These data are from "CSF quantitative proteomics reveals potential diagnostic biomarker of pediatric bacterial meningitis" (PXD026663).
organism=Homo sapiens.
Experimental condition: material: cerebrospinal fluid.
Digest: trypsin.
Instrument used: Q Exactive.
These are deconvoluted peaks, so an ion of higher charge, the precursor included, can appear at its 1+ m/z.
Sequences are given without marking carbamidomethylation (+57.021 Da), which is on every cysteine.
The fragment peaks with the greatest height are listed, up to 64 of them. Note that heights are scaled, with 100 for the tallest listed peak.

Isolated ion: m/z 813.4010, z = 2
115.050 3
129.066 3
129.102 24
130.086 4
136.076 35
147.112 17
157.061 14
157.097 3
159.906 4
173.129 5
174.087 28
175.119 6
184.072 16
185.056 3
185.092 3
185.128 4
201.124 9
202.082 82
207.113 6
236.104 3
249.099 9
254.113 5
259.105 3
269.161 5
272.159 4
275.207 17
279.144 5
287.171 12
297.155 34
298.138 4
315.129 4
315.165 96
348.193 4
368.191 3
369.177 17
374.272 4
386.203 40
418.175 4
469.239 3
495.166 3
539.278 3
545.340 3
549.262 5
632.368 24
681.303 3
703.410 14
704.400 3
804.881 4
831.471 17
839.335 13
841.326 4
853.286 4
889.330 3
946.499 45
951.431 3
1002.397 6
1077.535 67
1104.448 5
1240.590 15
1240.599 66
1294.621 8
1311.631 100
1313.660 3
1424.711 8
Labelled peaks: 129.102 (y1-H2O), 130.086 (y1-NH3), 136.076 (immonium Y), 147.112 (y1), 173.129 (internal-SI-CO), 174.087 (a2), 184.072 (b2-H2O), 185.056 (b2-NH3), 185.128 (internal-IA), 201.124 (internal-SI), 202.082 (b2), 259.105 (internal-SGN), 272.159 (internal-SIA), 275.207 (y2), 287.171 (a3), 297.155 (b3-H2O), 298.138 (b3-NH3), 315.129 (internal-DQA), 315.165 (b3), 348.193 (internal-IAY), 368.191 (b4-H2O), 369.177 (b4-NH3), 374.272 (y3), 386.203 (b4), 539.278 (y10++), 545.340 (y5), 549.262 (b5), 632.368 (y6), 703.410 (y7), 804.881 (prec-NH3++), 831.471 (y8), 946.499 (y9), 1077.535 (y10), 1240.599 (y11), 1294.621 (y12-NH3), 1311.631 (y12), 1424.711 (y13)
Candidates: {"NSIAYMDQASGNVKK": 0.99}
PTMs: none | Monoisotopic mass: 1624.7879 Da | Error: -0.3 ppm | Intensity explained: 85% | Cleavages seen: 12 of 14 | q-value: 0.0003 | Protein match: Collagen alpha-1(III) chain (COL3A1, P02461) | Precursor neutral mass: 1624.787 Da | Order not fixed by the main ion series: N1-S2, G11-N12